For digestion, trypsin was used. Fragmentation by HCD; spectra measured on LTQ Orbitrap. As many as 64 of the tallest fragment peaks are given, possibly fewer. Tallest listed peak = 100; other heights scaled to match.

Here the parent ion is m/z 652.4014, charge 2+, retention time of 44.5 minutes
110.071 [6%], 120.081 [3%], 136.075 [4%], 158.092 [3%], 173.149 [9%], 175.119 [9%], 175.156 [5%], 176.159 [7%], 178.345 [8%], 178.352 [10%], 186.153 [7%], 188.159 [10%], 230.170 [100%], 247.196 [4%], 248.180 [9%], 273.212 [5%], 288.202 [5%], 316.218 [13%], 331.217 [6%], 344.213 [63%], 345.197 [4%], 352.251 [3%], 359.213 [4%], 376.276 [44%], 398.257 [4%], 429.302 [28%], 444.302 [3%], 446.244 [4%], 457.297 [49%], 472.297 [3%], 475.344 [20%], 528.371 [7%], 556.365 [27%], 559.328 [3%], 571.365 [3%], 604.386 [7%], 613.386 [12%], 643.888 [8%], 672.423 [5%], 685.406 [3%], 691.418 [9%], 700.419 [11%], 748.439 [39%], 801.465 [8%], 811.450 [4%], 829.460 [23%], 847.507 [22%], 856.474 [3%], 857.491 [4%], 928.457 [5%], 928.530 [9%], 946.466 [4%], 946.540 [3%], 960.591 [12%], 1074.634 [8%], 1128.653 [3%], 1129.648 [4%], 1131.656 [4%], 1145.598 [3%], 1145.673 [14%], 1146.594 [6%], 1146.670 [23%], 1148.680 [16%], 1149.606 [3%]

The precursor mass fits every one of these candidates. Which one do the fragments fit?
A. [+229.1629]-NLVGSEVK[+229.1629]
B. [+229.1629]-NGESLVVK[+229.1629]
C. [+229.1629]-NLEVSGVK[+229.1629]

Answer: A
Compare the matched b and y ions: 14 for A, 6 for B and 9 for C.

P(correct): 0.99
Annotated peaks: whole tag = 230.170; b1 = 344.213; b2 = 457.297; y1 = 376.276; y5 = 748.439; a2 = 429.302; b3 = 556.365; b6 = 829.460; y6 = 847.507; y2 = 475.344; a1 = 316.218; b4 = 613.386; y7 = 960.591; b5 = 700.419; y4 = 691.418; b7 = 928.530; a6 = 801.465; precursor-NH3++ = 643.888; a3 = 528.371; y3 = 604.386; a5 = 672.423; b6-H2O = 811.450